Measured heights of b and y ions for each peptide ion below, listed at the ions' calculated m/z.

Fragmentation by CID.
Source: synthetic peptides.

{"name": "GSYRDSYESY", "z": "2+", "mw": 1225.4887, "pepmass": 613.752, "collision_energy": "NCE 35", "MZ": [182.081, 269.113, 398.156, 464.225, 479.699, 523.215, 541.725, 561.219, 579.252, 585.241, 648.251, 666.284, 763.278, 829.348, 919.379, 958.390, 1045.422], "relInt": [12, 54, 6, 7, 5, 80, 3, 6, 4, 3, 2, 9, 2, 31, 2, 100, 37], "ann": ["y1", "y2", "y3", "b4", "b8^2+", "b9^2+", "y8^2+", "y4", "b5", "y9^2+", "y5", "b6", "y6", "b7", "y7", "b8", "b9"]}

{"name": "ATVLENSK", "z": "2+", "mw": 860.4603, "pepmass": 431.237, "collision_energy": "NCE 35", "MZ": [147.113, 173.092, 234.145, 272.160, 345.195, 348.188, 385.245, 395.719, 477.230, 514.287, 590.314, 628.330, 689.383, 715.362], "relInt": [6, 29, 4, 10, 44, 10, 19, 10, 44, 4, 88, 2, 100, 4], "ann": ["y1", "b2", "y2", "b3", "y6^2+", "y3", "b4", "y7^2+", "y4", "b5", "y5", "b6", "y6", "b7"]}

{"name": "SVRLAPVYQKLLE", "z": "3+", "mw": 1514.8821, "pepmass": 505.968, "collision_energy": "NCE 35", "MZ": [148.060, 261.145, 264.169, 312.695, 315.695, 343.209, 362.229, 374.229, 397.226, 443.761, 456.293, 495.287, 527.330, 530.805, 571.838, 587.348, 624.383, 628.380, 630.382, 665.398, 684.922, 723.451, 793.445, 886.515, 892.514, 989.567, 1014.573], "relInt": [5, 10, 4, 42, 6, 1, 57, 4, 48, 63, 6, 19, 24, 3, 11, 3, 5, 30, 43, 5, 100, 51, 51, 5, 3, 3, 4], "ann": ["y1", "y2", "b5^2+", "b6^2+", "y5^2+", "b3", "b7^2+", "y3", "y6^2+", "b8^2+", "b4", "y8^2+", "b5", "y9^2+", "b10^2+", "y10^2+", "b6", "b11^2+", "y5", "y11^2+", "b12^2+", "b7", "y6", "b8", "y7", "y8", "b9"]}

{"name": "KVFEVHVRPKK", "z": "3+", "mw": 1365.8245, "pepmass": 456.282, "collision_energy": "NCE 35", "MZ": [147.113, 228.171, 264.684, 314.219, 370.708, 372.261, 375.239, 382.748, 420.242, 432.282, 496.804, 504.282, 528.362, 546.819, 570.338, 603.350, 610.867, 619.872, 627.430, 764.489], "relInt": [2, 2, 2, 1, 3, 2, 1, 5, 3, 15, 4, 4, 2, 6, 55, 4, 31, 100, 4, 1], "ann": ["y1", "b2", "y4^2+", "y5^2+", "b6^2+", "y3", "b3", "y6^2+", "b7^2+", "y7^2+", "y8^2+", "b4", "y4", "b9^2+", "y9^2+", "b5", "b10^2+", "y10^2+", "y5", "y6"]}

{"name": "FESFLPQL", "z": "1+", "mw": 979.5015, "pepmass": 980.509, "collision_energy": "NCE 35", "MZ": [357.213, 364.150, 470.297, 617.366, 624.303, 704.398, 721.356, 849.414], "relInt": [100, 3, 7, 2, 15, 3, 3, 21], "ann": ["y3", "b3", "y4", "y5", "b5", "y6", "b6", "b7"]}

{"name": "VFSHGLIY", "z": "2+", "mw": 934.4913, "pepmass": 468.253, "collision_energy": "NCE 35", "MZ": [182.081, 247.144, 295.165, 321.174, 345.184, 377.716, 641.341, 689.362, 754.425, 836.430], "relInt": [53, 4, 16, 1, 1, 27, 20, 12, 100, 2], "ann": ["y1", "b2", "y2", "b6^2+", "y6^2+", "b7^2+", "b6", "y6", "b7", "y7"]}

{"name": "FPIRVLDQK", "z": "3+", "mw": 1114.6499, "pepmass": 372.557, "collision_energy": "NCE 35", "MZ": [245.128, 257.660, 275.171, 307.195, 358.213, 363.737, 390.198, 421.250, 436.272, 484.798, 485.279, 503.282, 613.382], "relInt": [7, 30, 40, 2, 2, 9, 3, 98, 46, 100, 40, 1, 2], "ann": ["b2", "b4^2+", "y2", "b5^2+", "b3", "b6^2+", "y3", "b7^2+", "y7^2+", "y8^2+", "b8^2+", "y4", "b5"]}

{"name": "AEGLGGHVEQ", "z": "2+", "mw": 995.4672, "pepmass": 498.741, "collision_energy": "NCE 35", "MZ": [147.076, 201.087, 258.108, 276.119, 361.185, 371.193, 375.187, 398.701, 425.706, 463.222, 485.235, 512.246, 569.268, 626.289, 721.363, 739.373, 796.395, 850.405], "relInt": [9, 41, 29, 3, 5, 36, 13, 35, 100, 37, 18, 2, 13, 88, 12, 12, 57, 52], "ann": ["y1", "b2", "b3", "y2", "b8^2+", "b4", "y3", "y8^2+", "b9^2+", "y9^2+", "b6", "y4", "y5", "y6", "b8", "y7", "y8", "b9"]}

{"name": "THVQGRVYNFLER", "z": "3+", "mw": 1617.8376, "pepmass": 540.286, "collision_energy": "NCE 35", "MZ": [239.114, 338.182, 471.251, 528.273, 577.309, 601.807, 641.339, 678.357, 690.873, 722.870], "relInt": [14, 6, 1, 3, 6, 2, 30, 1, 100, 4], "ann": ["b2", "b3", "b8^2+", "b9^2+", "y9^2+", "b10^2+", "y10^2+", "y5", "y11^2+", "b12^2+"]}

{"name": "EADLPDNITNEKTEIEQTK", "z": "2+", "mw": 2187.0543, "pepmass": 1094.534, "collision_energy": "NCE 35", "MZ": [376.219, 429.198, 505.262, 553.290, 618.346, 641.278, 747.388, 755.321, 774.399, 831.913, 848.436, 868.405, 880.439, 936.981, 969.452, 970.958, 976.531, 994.495, 1021.482, 1030.013, 1105.573, 1212.538, 1219.616, 1320.664, 1433.748, 1441.681, 1547.791, 1570.723, 1662.818, 1683.807, 1759.871, 1812.850, 1940.908], "relInt": [2, 1, 8, 2, 10, 2, 6, 2, 21, 6, 15, 4, 96, 100, 3, 2, 13, 16, 3, 12, 4, 3, 10, 30, 6, 1, 12, 4, 2, 4, 15, 3, 1], "ann": ["y3", "b4", "y4", "y9^2+", "y5", "b6", "y6", "b7", "y13^2+", "y14^2+", "y7", "b8", "y15^2+", "y16^2+", "b9", "b17^2+", "y8", "y17^2+", "b18^2+", "y18^2+", "y9", "b11", "y10", "y11", "y12", "b13", "y13", "b14", "y14", "b15", "y15", "b16", "b17"]}

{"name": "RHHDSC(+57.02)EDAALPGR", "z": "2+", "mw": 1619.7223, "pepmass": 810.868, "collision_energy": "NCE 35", "MZ": [294.167, 329.193, 431.226, 442.277, 513.314, 519.196, 538.245, 546.253, 554.715, 584.352, 646.775, 664.288, 699.378, 723.813, 732.818, 793.316, 828.421, 922.358, 988.452, 1037.385, 1075.484, 1179.460, 1190.511, 1292.544, 1327.570, 1446.618, 1464.628], "relInt": [1, 10, 5, 2, 6, 3, 3, 77, 2, 100, 2, 7, 10, 9, 15, 79, 2, 5, 4, 73, 95, 2, 10, 33, 9, 2, 12], "ann": ["b2", "y3", "b3", "y4", "y5", "b8^2+", "y10^2+", "b4", "b9^2+", "y6", "b11^2+", "y12^2+", "y7", "b13^2+", "y13^2+", "b6", "y8", "b7", "y9", "b8", "y10", "b10", "y11", "b11", "y12", "b13", "y13"]}